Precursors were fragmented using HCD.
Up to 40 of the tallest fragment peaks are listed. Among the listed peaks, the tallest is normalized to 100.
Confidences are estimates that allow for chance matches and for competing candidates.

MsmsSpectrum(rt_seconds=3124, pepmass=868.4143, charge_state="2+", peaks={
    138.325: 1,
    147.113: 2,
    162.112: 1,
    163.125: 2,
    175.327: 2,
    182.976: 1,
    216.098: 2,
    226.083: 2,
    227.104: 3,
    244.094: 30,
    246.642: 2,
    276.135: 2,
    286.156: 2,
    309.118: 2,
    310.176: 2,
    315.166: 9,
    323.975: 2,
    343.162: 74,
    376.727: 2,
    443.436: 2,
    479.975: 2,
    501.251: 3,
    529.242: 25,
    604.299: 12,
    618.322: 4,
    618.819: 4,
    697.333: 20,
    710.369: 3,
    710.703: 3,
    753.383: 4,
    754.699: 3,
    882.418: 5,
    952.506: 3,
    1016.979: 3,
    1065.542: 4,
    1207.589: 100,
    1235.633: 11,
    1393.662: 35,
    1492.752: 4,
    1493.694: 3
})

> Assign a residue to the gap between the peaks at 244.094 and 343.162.
Between the peaks lies a gap of 99.068, matching valine (V), for which the residue mass is 99.068.

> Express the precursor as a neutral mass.
Neutral mass = 2 × (m/z − 1.00728) = 1734.814 Da.

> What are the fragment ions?
147.11: y1 +K, 310.18: y2 +Y, 753.38: y6, 882.42: y7 +E, 1207.59: y10 +PEV, 604.30: y10 2+, 1393.66: y11 +W, 697.33: y11 2+, 1492.75: y12 +V, 244.09: b2 +NE, 343.16: b3 +V, 529.24: b4 +W, 226.08: b2-H2O, 216.10: a2, 315.17: a3, 227.10: internal PE, 286.16: internal VW

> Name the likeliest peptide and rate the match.
NEVWPEVESLQDYK
Confidence: 0.99
Other contenders: nothing close

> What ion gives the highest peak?
m/z 1207.589 is identified as y10, representing the last 10 residues (PEVESLQDYK), charge 1+.

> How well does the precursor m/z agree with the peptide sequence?
m/z (calc) = 868.4123; error = +2.3 ppm.